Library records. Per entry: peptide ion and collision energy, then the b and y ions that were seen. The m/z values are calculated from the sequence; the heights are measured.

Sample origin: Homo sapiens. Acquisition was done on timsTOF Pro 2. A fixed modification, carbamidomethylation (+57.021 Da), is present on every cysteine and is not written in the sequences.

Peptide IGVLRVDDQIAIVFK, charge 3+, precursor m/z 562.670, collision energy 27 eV
294.18	14	y2
393.25	29	y3
498.78	23	b9(2+)
506.33	22	y4
524.79	2	y9(2+)
539.37	27	b5
555.32	26	b10(2+)
577.37	44	y5
652.37	22	y11(2+)
690.45	19	y6
708.91	100	y12(2+)
758.45	29	y13(2+)
786.96	67	y14(2+)
818.51	24	y7
868.49	20	b8
996.55	19	b9
1109.63	15	b10

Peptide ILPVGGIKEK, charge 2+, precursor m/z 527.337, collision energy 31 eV
276.16	42	y2
404.25	56	y3
423.30	53	b4
517.33	50	y4
537.34	40	b6
574.36	11	y5
631.38	56	y6
730.45	100	y7
827.50	89	y8

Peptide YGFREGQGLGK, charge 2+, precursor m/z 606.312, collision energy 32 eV
204.13	45	y2
374.24	31	y4
559.32	39	y6
688.36	28	y7
838.38	49	b7
844.46	24	y8
895.41	100	b8
1008.49	14	b9
1048.55	20	y10
1065.51	27	b10

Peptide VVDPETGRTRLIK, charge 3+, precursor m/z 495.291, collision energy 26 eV
314.17	12	b3
472.80	14	y8(2+)
537.32	7	y9(2+)
585.85	100	y10(2+)
630.43	4	y5
641.31	8	b6
643.36	76	y11(2+)
692.90	31	y12(2+)
944.60	3	y8

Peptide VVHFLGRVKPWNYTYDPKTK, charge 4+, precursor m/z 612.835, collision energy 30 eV
294.67	97	y5(2+)
336.20	51	b3
473.31	100	y4
508.26	5	y8(2+)
518.82	53	b9(2+)
588.34	31	y5
658.32	50	y10(2+)
706.85	44	y11(2+)
751.40	13	y6
798.94	70	b13(2+)
849.47	37	b14(2+)
852.45	31	y7
908.55	34	b8
988.51	61	b16(2+)
1015.51	33	y8
1036.64	18	b9
1315.63	20	y10

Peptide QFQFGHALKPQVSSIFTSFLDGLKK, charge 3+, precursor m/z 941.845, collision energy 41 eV
275.21	70	y2
404.19	87	b3
445.31	79	y4
734.89	84	b13(2+)
745.34	43	b6
771.43	68	y14(2+)
816.38	57	b7
820.49	13	y7
834.95	84	b15(2+)
883.99	99	y16(2+)
907.52	52	y8
929.46	58	b8
948.04	46	y17(2+)
959.00	65	b17(2+)
1002.52	65	b18(2+)
1008.57	55	y9
1040.10	69	y19(2+)
1057.56	27	b9
1132.60	73	b20(2+)
1137.14	75	y21(2+)
1155.64	48	y10
1190.11	100	b21(2+)
1210.67	46	y22(2+)
1218.62	44	b22(2+)
1268.72	31	y11
1274.70	56	y23(2+)
1442.79	25	y13

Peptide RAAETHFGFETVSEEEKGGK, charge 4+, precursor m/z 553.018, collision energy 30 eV
428.23	75	b4
435.71	83	b8(2+)
509.25	87	b9(2+)
518.29	54	y5
529.27	56	b5
573.77	100	b10(2+)
624.29	83	b11(2+)
647.34	69	y6
666.33	71	b6
698.83	70	y13(2+)
717.34	60	b13(2+)
772.37	73	y14(2+)
776.38	21	y7
813.40	31	b7
863.41	37	y8

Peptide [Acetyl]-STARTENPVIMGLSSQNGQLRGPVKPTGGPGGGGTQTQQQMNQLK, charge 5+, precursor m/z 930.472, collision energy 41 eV
260.20	100	y2
450.21	18	b8(2+)
499.75	71	b9(2+)
556.29	75	b10(2+)
633.34	57	y5
650.32	66	b12(2+)
761.40	46	y6
802.37	30	b7
889.46	26	y7
998.49	40	b9
1017.51	96	y8
1111.57	30	b10

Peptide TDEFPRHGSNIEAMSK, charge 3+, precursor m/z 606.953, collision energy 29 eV
346.12	43	b3
436.22	31	y4
470.72	21	b8(2+)
493.19	34	b4
514.23	40	b9(2+)
565.27	26	y5
571.25	37	b10(2+)
615.31	25	y11(2+)
627.80	24	b11(2+)
663.83	100	y12(2+)
678.35	29	y6
692.32	34	b12(2+)
727.84	28	b13(2+)
737.37	24	y13(2+)
746.35	30	b6
792.39	21	y7
793.36	38	b14(2+)
801.89	81	y14(2+)
836.87	33	b15(2+)
859.40	8	y15(2+)
879.42	23	y8
936.45	22	y9
1141.50	20	b10

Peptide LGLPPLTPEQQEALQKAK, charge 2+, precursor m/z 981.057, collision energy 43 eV
474.30	100	y4
478.30	9	b5
591.39	88	b6
692.43	71	b7
1269.68	85	y11
1303.69	66	b12
1370.73	60	y12
1580.86	57	y14

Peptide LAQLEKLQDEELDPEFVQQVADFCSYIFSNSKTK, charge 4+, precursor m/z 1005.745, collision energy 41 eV
555.31	37	b5
584.81	66	b10(2+)
649.34	100	b11(2+)
664.36	42	y6
683.41	41	b6
705.88	40	b12(2+)
763.39	58	b13(2+)
796.49	33	b7
811.43	35	y7
811.92	48	b14(2+)
834.39	55	y14(2+)
883.92	78	y15(2+)
924.51	34	y8
999.51	39	b17(2+)
1011.98	61	y17(2+)
1039.58	46	b9
1061.52	57	y18(2+)
1127.57	70	b19(2+)
1135.05	65	y19(2+)
1174.61	18	y10
1199.57	98	y20(2+)
1212.62	38	b21(2+)
1248.10	75	y21(2+)
1305.61	31	y22(2+)
1334.64	38	y11
1362.15	37	y23(2+)
1426.68	27	y24(2+)
1525.77	5	b13

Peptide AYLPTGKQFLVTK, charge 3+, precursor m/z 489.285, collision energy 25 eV
235.11	71	b2
511.31	65	y9(2+)
559.83	100	y10(2+)
560.31	29	b10(2+)
607.38	46	y5
616.37	40	y11(2+)
1021.60	28	y9